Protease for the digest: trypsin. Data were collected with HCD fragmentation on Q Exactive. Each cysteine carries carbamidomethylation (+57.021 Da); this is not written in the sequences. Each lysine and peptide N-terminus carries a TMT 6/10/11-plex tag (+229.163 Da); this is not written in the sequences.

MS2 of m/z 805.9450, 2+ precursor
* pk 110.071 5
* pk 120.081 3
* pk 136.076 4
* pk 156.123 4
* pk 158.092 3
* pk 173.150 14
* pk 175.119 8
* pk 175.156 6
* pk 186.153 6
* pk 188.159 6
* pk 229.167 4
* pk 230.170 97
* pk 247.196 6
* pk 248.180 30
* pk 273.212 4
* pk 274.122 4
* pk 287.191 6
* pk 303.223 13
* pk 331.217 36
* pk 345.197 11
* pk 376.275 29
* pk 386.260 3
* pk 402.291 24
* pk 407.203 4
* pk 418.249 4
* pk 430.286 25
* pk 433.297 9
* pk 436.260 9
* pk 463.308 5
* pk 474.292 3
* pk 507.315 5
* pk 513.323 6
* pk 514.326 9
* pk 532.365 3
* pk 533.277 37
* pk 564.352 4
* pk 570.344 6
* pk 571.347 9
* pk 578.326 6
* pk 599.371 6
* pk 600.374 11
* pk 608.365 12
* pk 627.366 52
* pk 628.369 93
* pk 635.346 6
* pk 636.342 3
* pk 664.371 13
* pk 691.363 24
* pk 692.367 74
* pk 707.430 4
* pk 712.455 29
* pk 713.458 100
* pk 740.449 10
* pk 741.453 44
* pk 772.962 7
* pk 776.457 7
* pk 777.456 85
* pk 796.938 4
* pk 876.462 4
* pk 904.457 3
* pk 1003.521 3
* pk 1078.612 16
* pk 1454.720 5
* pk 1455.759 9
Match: TSN(deam)GTNVVTMK
Probability: 99%
Mods: deamidation on N3
Formula: C62[13C]8H121N15[15N]2O23S
Theoretical neutral mass: 1609.8751 Da
Precursor mass error: +0.2 ppm
Intensity explained: 24%
Bond coverage: 7 of 10
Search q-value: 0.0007
Measured neutral mass: 1609.875 Da
Fragment ions:
whole tag: 230.170
a_1+: 303.223
b_1+: 331.217
y_1+: 376.275
b_2+: 418.249
y_2+: 507.315
b_3+: 533.277
y_3+: 608.365
y_4+: 707.430
prec-H2O++: 796.938
a_7+: 876.462
b_7+: 904.457
b_8+: 1003.521
y_8+: 1078.612